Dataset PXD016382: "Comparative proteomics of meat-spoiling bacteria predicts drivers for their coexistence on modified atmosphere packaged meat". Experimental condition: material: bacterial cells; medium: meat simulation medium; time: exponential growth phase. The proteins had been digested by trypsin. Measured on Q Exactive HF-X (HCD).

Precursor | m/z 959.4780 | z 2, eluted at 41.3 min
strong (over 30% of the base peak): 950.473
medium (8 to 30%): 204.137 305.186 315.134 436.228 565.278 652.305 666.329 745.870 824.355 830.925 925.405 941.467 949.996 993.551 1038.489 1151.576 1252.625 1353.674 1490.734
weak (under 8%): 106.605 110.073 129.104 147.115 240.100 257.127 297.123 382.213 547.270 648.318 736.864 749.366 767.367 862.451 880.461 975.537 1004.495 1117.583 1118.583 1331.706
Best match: EQGIHTTLITGDSEMTGK (secure, 99%)
Theoretical neutral mass: 1916.9150 Da | Explained intensity: 83% | Bonds covered: 15 of 17 | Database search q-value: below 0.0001 | Neutral mass: 1916.941 Da
Explained peaks: 110.073 -> imm. H, 129.104 -> y1-H2O, 147.115 -> y1, 204.137 -> y2, 240.100 -> b2-H2O, 297.123 -> b3-H2O, 305.186 -> y3, 315.134 -> b3, 436.228 -> y4, 547.270 -> b5-H2O, 565.278 -> b5, 648.318 -> b6-H2O, 652.305 -> y6, 666.329 -> b6, 736.864 -> y14-H2O²⁺, 745.870 -> y14²⁺, 749.366 -> b7-H2O, 824.355 -> y8, 830.925 -> y16²⁺, 862.451 -> b8-H2O, 880.461 -> b8, 925.405 -> y9, 950.473 -> parent-H2O²⁺, 975.537 -> b9-H2O, 993.551 -> b9, 1038.489 -> y10, 1151.576 -> y11, 1252.625 -> y12, 1353.674 -> b13, 1490.734 -> y14